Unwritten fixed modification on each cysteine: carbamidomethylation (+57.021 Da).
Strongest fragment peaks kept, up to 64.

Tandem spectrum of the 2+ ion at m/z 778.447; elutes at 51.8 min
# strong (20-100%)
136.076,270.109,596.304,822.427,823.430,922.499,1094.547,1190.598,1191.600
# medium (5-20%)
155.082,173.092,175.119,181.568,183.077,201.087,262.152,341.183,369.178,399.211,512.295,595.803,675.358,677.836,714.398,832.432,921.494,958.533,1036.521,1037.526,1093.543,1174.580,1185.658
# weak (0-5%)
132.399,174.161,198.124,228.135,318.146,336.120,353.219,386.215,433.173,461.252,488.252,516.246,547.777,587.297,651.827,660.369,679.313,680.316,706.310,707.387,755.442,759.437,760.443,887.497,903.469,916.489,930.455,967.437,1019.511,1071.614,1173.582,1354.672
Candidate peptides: {"VTK[Acetyl]NLAQVK[Acetyl]ESVR": "unlikely"}
Precursor neutral mass: 1554.879 Da
Explained peaks:
y(1)	175.119
y(5)	660.369
y(6)	759.437
y(7)	887.497
y(8)	958.533
y(9)	1071.614
y(10)	1185.658
b(3)-H2O	353.219

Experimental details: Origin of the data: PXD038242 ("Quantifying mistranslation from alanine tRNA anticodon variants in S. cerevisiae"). The origin of the sample is Saccharomyces cerevisiae. Sample conditions: material: cells; medium: medium lacking leucine and uracil. Proteolytic enzyme: trypsin. Instrument used: Orbitrap Eclipse. Fragmentation used: HCD.